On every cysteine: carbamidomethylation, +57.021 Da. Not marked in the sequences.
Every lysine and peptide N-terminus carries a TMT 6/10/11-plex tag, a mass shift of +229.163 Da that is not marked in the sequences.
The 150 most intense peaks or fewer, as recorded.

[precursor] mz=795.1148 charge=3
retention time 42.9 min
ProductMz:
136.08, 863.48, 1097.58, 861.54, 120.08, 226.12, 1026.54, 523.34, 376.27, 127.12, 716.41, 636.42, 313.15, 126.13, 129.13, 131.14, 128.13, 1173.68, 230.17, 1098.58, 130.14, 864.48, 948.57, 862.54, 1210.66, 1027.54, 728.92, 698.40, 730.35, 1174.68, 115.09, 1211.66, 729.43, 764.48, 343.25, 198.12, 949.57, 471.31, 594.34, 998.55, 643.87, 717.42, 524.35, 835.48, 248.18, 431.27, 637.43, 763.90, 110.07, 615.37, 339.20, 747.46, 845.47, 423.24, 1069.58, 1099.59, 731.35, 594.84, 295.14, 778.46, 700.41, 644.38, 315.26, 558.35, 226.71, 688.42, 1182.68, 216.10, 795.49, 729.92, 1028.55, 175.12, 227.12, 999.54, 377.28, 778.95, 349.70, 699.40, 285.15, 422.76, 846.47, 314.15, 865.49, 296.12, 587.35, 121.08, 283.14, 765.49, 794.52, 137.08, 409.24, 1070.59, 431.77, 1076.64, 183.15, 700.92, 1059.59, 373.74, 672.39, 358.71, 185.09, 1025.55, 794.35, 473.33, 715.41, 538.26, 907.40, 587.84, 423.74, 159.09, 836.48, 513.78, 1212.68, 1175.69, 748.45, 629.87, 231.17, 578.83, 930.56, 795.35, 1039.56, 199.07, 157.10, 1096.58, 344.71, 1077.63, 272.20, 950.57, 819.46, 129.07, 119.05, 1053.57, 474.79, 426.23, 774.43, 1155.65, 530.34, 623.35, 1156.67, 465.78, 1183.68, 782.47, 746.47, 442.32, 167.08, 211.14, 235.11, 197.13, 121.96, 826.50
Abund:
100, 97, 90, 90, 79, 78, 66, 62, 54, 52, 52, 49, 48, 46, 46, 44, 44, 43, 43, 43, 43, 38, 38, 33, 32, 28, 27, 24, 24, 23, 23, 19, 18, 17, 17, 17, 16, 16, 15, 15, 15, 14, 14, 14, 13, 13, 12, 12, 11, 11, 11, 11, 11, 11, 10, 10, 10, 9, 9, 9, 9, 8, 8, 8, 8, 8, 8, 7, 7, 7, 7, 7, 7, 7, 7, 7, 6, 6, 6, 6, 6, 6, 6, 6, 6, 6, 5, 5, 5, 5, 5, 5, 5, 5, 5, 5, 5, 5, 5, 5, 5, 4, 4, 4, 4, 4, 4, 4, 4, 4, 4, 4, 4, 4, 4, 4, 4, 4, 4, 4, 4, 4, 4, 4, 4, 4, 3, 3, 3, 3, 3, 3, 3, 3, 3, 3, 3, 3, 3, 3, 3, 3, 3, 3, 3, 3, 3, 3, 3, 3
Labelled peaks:
- 136.08: imm Y
- 863.48: b6
- 1097.58: b8
- 861.54: y5
- 120.08: imm F
- 226.12: int. PQ
- 1026.54: b7
- 523.34: y2
- 376.27: y1
- 127.12: tag reporter
- 716.41: b5
- 636.42: y3
- 313.15: int. PQS
- 126.13: tag reporter
- 129.13: tag reporter
- 131.14: tag reporter
- 128.13: tag reporter
- 1173.68: y8
- 230.17: cleaved tag
- 1098.58: b8 iso1
- 130.14: tag reporter
- 864.48: b6 iso1
- 948.57: y6
- 862.54: y5 iso1
- 1210.66: b9
- 1027.54: b7 iso1
- 698.40: b5-H2O
- 1174.68: y8 iso1
- 1211.66: b9 iso1
- 764.48: y4
- 343.25: b1
- 198.12: int. PQ-CO
- 949.57: y6 iso1
- 471.31: b2
- 998.55: a7
- 717.42: b5 iso1
- 524.35: y2 iso1
- 835.48: a6
- 431.27: y5++
- 637.43: y3 iso1
- 615.37: b4
- 339.20: int. LPQ
- 747.46: y4-NH3
- 845.47: b6-H2O
- 1069.58: a8
- 1099.59: b8 iso2
- 295.14: int. PQS-H2O
- 315.26: a1
- 558.35: b3
- 688.42: a5
- 1182.68: a9
- 216.10: int. QS
- 1028.55: b7 iso2
- 227.12: int. PQ iso1
- 999.54: a7 iso1
- 377.28: y1 iso1
- 699.40: b5-H2O iso1
- 422.76: y5-NH3++
- 846.47: b6-H2O iso1
- 314.15: int. PQS iso1
- 865.49: b6 iso2
- 587.35: y8++
- 121.08: imm F iso1
- 765.49: y4 iso1
- 137.08: imm Y iso1
- 1070.59: a8 iso1
- 431.77: y5++ iso1
- 183.15: int. LP-CO
- 1059.59: y7-NH3
- 185.09: int. SP
- 538.26: int. PQSPQ
- 587.84: y8++ iso1
- 836.48: a6 iso1
- 1212.68: b9 iso2
- 1175.69: y8 iso2
- 748.45: y4-NH3 iso1
- 231.17: cleaved tag iso1
- 578.83: y8-NH3++
- 930.56: y6-H2O
- 157.10: int. SP-CO
- 950.57: y6 iso2
- 474.79: y6++
- 426.23: int. LPQS
- 530.34: a3
- 465.78: y6-H2O++
- 1183.68: a9 iso1
- 746.47: y4-H2O
- 167.08: int. SP-H2O
- 211.14: int. LP
- 235.11: int. YA
Candidates:
1. IQSGTFYALPQSPQLFK [0.99]
PTMs: only the fixed ones
Formula: C107[13C]8H177N23[15N]2O29
Theoretical neutral mass: 2382.3353 Da
Precursor mass error: -5.3 ppm
Matched intensity: 83%
Bonds covered: 15 of 16
Neutral mass: 2382.323 Da
Order not shown by the fragments: P10-Q11

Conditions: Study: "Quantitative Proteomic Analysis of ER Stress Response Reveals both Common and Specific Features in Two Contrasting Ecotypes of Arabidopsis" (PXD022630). Organism(s): Arabidopsis thaliana. The sample: material: whole seedlings. The peptides result from digestion with trypsin. The instrument was Q Exactive, and the fragmentation method was HCD.